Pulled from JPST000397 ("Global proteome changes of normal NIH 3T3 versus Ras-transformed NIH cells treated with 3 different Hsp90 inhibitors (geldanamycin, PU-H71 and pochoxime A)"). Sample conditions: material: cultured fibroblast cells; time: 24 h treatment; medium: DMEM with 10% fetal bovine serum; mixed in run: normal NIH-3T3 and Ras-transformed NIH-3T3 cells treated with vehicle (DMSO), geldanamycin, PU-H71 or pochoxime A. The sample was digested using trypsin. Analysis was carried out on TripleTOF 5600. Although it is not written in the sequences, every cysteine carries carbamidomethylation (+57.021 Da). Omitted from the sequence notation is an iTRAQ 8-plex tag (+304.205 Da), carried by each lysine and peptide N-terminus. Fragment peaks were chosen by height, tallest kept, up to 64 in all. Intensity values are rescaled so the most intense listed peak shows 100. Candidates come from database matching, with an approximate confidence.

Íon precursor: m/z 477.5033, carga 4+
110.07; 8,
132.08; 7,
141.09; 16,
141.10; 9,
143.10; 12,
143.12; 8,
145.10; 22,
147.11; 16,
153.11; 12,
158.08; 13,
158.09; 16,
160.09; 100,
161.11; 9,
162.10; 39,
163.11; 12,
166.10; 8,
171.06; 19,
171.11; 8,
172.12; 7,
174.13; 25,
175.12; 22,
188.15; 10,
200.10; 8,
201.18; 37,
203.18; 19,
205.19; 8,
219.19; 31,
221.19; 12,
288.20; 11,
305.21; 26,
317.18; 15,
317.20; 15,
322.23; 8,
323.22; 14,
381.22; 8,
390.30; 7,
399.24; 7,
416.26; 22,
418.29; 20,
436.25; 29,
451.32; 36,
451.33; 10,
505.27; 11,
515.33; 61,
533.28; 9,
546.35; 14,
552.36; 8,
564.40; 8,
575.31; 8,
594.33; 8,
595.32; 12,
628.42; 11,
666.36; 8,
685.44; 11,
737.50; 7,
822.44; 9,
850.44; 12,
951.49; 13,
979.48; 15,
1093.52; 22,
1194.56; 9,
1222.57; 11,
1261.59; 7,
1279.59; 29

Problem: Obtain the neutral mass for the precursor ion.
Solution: A neutral mass of 1905.984 Da follows from (m/z − 1.00728) × 4.

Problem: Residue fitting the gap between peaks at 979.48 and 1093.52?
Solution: Observed 114.04, residue mass 114.04, matched to asparagine (N).

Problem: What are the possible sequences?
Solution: MREEENEGIVQLR (0.99)

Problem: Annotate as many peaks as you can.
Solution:
mz,ion
158.09,y1-NH3
175.12,y1
288.20,y2
305.21,tag ion
399.24,y3-NH3
416.26,y3
436.25,b1
515.33,y4
628.42,y5
685.44,y6
822.44,a4
850.44,b4
951.49,a5
979.48,b5
1093.52,b6
1194.56,a7
1222.57,b7
1261.59,b8-H2O
1279.59,b8

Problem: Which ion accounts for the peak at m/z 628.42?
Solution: m/z 628.42 represents y5, namely the last 5 residues (IVQLR), charge 1+.

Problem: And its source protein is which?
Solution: Cullin-5 (Cul5, Q9D5V5), residues 699 to 711.